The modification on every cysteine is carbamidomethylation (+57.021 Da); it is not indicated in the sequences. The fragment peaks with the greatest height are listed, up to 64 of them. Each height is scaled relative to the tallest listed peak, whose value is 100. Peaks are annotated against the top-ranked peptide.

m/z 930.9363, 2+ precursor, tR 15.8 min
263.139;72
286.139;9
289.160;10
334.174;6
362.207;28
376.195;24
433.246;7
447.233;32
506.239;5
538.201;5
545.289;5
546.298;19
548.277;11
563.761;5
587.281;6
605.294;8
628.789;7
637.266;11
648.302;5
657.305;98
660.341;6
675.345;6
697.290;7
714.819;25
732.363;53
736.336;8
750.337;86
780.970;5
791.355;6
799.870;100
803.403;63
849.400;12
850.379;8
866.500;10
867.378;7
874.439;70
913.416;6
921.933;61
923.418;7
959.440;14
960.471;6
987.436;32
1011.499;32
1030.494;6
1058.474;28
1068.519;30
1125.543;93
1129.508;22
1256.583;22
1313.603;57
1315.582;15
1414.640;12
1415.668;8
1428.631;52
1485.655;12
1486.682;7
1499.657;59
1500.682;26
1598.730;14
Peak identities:
| m/z | ion |
|---|---|
| 263.139 | b2 |
| 286.139 | int VAD |
| 289.160 | y2 |
| 362.207 | b3 |
| 376.195 | y3 |
| 433.246 | b4 |
| 447.233 | y4 |
| 546.298 | y5 |
| 548.277 | b5 |
| 587.281 | b6-H2O |
| 605.294 | b6 |
| 628.789 | y13(2+) |
| 648.302 | y14-H2O(2+) |
| 657.305 | y14(2+) |
| 675.345 | y6 |
| 714.819 | y15(2+) |
| 732.363 | y7 |
| 736.336 | b7 |
| 750.337 | y16(2+) |
| 791.355 | y17-NH3(2+) |
| 799.870 | y17(2+) |
| 803.403 | y8 |
| 849.400 | y18(2+) |
| 850.379 | b9 |
| 874.439 | y9 |
| 921.933 | precursor-H2O(2+) |
| 959.440 | a10 |
| 987.436 | b10 |
| 1011.499 | y10 |
| 1058.474 | b11 |
| 1068.519 | y11 |
| 1125.543 | y12 |
| 1129.508 | b12 |
| 1256.583 | y13 |
| 1313.603 | y14 |
| 1315.582 | b14 |
| 1414.640 | b15 |
| 1428.631 | y15 |
| 1499.657 | y16 |
| 1598.730 | y17 |
Putative peptide: YVVADGMGGHAAGEVASNR [99%]
Mods: none
Theoretical neutral mass: 1859.8584 Da
Matched intensity: 90%
Bonds covered: 17 of 18
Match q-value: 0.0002
Species: Myxococcus xanthus
Observed mass: 1859.858 Da

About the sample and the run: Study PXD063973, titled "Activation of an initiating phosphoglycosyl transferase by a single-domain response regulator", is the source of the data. Biological source: Myxococcus xanthus DK 1622. Recorded for this sample: strain: DK1622 background; material: cells. For digestion, trypsin was used. The spectra come from Orbitrap Exploris 480, and fragmentation was by HCD.